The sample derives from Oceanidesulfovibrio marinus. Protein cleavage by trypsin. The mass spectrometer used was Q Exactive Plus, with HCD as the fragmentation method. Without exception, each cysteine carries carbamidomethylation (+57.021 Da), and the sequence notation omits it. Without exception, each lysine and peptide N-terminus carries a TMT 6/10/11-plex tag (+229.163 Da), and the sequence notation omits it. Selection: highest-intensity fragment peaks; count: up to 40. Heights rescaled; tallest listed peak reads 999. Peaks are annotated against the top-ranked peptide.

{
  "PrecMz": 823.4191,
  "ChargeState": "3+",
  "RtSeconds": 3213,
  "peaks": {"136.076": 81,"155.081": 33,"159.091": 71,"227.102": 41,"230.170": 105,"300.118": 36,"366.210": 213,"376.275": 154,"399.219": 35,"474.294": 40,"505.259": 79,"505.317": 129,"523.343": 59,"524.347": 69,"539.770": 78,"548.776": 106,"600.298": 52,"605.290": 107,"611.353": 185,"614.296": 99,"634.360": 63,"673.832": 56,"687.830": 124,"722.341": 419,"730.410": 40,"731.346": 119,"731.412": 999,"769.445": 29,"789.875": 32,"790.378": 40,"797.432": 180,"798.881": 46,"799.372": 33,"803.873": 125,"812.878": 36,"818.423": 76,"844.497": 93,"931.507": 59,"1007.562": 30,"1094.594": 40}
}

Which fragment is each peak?
376.275 -> y1; 505.317 -> y2; 634.360 -> y3; 731.412 -> y4; 366.210 -> y4^2; 844.497 -> y5; 1007.562 -> y6; 1094.594 -> y7; 474.294 -> b2; 611.353 -> b3; 797.432 -> b4; 399.219 -> b4^2; 505.259 -> b6^2; 548.776 -> b7^2; 614.296 -> b8^2; 687.830 -> b9^2; 731.346 -> b10^2; 812.878 -> b11^2; 539.770 -> b7-H2O^2; 605.290 -> b8-H2O^2; 722.341 -> b10-H2O^2; 803.873 -> b11-H2O^2; 227.102 -> int. PE; 300.118 -> int. PDS; 136.076 -> Imm-Y; 159.091 -> Imm-W; 230.170 -> whole tag

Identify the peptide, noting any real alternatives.
MLHWPDSMFSYIPEEK
Conf.: confident
Could also be: none in contention

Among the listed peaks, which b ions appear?
b2, b3, b4, b6, b7, b8, b9, b10 and b11.

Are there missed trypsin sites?
Missed sites: 0.

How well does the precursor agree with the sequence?
Taking 823.4180 as the calculated m/z, the error equals +1.3 ppm.

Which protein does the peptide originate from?
FprA family A-type flavoprotein (DQK91_13865, A0A6P1ZEH7), residues 146 to 161.